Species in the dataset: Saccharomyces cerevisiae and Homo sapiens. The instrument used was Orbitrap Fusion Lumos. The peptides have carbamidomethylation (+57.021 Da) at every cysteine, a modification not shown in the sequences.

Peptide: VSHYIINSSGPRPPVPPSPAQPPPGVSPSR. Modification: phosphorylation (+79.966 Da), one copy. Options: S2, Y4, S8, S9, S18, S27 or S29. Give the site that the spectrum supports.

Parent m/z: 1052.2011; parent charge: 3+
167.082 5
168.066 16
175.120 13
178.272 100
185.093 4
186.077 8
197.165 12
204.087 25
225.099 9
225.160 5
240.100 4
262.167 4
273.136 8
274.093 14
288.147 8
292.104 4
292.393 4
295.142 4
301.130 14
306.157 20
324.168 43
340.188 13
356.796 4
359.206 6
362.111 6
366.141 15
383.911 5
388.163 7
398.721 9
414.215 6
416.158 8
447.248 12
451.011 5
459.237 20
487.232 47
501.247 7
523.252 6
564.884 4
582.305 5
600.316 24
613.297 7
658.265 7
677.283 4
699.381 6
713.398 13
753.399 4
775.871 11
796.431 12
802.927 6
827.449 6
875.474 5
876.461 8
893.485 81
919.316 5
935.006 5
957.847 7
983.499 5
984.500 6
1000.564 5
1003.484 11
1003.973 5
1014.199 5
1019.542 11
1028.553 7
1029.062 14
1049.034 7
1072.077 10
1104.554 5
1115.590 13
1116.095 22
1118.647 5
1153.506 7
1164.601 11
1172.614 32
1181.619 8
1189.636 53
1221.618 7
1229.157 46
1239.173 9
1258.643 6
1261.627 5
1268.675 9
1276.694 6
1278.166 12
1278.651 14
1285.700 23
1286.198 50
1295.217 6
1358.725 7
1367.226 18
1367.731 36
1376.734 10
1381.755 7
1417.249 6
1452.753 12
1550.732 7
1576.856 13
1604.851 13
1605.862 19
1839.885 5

y(15)²⁺ at 775.871, y(15) at 1550.732 and b(15) at 1604.851 can be explained by S18 but not by S9. The ions y(8) at 796.431, y(9) at 893.485 and y(12) at 1189.636 fit S18 and not S27. Compatible with y(15)²⁺ at 775.871, y(15) at 1550.732 and b(15) at 1604.851: S18. Not compatible: S8. The modification lies on S18, hence VSHYIINSSGPRPPVPPS(+79.97)PAQPPPGVSPSR.

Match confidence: 99%
Peak assignments: [(167.08, "internal SP-H2O"), (175.12, "y(1)"), (185.09, "internal SP"), (225.10, "internal SH"), (273.14, "internal HY-CO"), (301.13, "internal HY"), (306.16, "b(3)-H2O"), (324.17, "b(3)"), (359.21, "y(3)"), (362.11, "internal PPS(+79.97)"), (388.16, "internal SHY"), (398.72, "y(8)²⁺"), (414.22, "internal HYI"), (447.25, "y(9)²⁺"), (459.24, "a(4)"), (487.23, "b(4)"), (501.25, "b(9)²⁺"), (582.31, "b(5)-H2O"), (600.32, "b(5)"), (658.27, "internal PPS(+79.97)PAQ"), (699.38, "y(7)"), (713.40, "b(6)"), (753.40, "b(14)²⁺"), (775.87, "y(15)²⁺"), (796.43, "y(8)"), (802.93, "b(15)²⁺"), (827.45, "b(7)"), (875.47, "y(9)-H2O"), (876.46, "y(9)-NH3"), (893.49, "y(9)"), (983.50, "b(18)²⁺"), (984.50, "b(9)-NH3"), (1019.54, "precursor-H3PO4³⁺"), (1028.55, "y(21)-H3PO4²⁺"), (1029.06, "y(21)-H3PO4²⁺ iso1"), (1049.03, "y(20)²⁺"), (1072.08, "y(22)-H3PO4²⁺"), (1115.59, "y(23)-H3PO4²⁺"), (1116.10, "y(23)-H3PO4²⁺ iso1"), (1164.60, "y(23)²⁺"), (1172.61, "y(12)-NH3"), (1189.64, "y(12)"), (1221.62, "y(24)²⁺"), (1229.16, "y(25)-H3PO4²⁺"), (1258.64, "y(13)-H3PO4"), (1278.17, "y(25)²⁺"), (1278.65, "y(25)²⁺ iso1"), (1285.70, "y(26)-H3PO4²⁺"), (1286.20, "y(26)-H3PO4²⁺ iso1"), (1367.23, "y(27)-H3PO4²⁺"), (1367.73, "y(27)-H3PO4²⁺ iso1"), (1452.75, "y(15)-H3PO4"), (1550.73, "y(15)"), (1576.86, "a(15)"), (1604.85, "b(15)"), (1605.86, "b(15) iso1")]